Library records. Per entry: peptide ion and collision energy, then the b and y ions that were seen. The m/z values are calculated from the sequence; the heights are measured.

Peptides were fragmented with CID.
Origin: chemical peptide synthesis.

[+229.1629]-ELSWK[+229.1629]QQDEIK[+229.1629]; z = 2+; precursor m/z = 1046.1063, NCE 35
<peaks>
359.213 : 125 (b1+)
376.276 : 312 (y1+)
472.297 : 125 (b2+)
489.360 : 187 (y2+)
559.329 : 187 (b3+)
618.402 : 812 (y3+)
673.906 : 62 (y7++)
733.429 : 125 (y4+)
737.409 : 437 (b8++)
745.408 : 125 (b4+)
766.945 : 125 (y8++)
801.930 : 312 (b9++)
810.461 : 125 (y9++)
858.472 : 250 (b10++)
861.488 : 125 (y5+)
867.004 : 375 (y10++)
989.547 : 187 (y6+)
1102.666 : 250 (b5+)
1230.725 : 187 (b6+)
1346.804 : 187 (y7+)
1358.783 : 125 (b7+)
1473.810 : 999 (b8+)
1532.884 : 125 (y8+)
1602.853 : 250 (b9+)
1619.916 : 187 (y9+)
1715.937 : 250 (b10+)
1733.000 : 62 (y10+)
</peaks>

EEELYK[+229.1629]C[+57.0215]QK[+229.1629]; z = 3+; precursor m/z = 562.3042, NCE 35
<peaks>
252.671 : 10 (y2++)
259.092 : 20 (b2+)
376.276 : 509 (y1+)
388.135 : 60 (b3+)
501.219 : 120 (b4+)
504.334 : 250 (y2+)
511.274 : 999 (b6++)
591.289 : 110 (b7++)
592.847 : 569 (y5++)
649.389 : 120 (y6++)
655.318 : 110 (b8++)
664.365 : 490 (y3+)
713.910 : 150 (y7++)
</peaks>

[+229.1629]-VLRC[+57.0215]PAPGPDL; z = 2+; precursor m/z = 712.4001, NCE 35
<peaks>
329.239 : 40 (b1+)
344.182 : 50 (y3+)
401.203 : 20 (y4+)
442.323 : 20 (b2+)
463.776 : 60 (b6++)
498.256 : 220 (y5+)
512.302 : 30 (b7++)
540.813 : 30 (b8++)
589.339 : 30 (b9++)
598.424 : 70 (b3+)
646.853 : 999 (b10++)
666.346 : 20 (y7+)
758.454 : 20 (b4+)
826.376 : 10 (y8+)
926.544 : 250 (b6+)
982.477 : 30 (y9+)
1080.619 : 30 (b8+)
1095.562 : 60 (y10+)
</peaks>

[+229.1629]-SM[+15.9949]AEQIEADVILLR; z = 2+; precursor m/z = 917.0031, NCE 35
<peaks>
613.440 : 999 (y5+)
728.466 : 166 (y6+)
799.504 : 500 (y7+)
928.546 : 166 (y8+)
1034.503 : 166 (b7+)
1169.689 : 166 (y10+)
1220.567 : 500 (b9+)
1369.769 : 166 (y12+)
</peaks>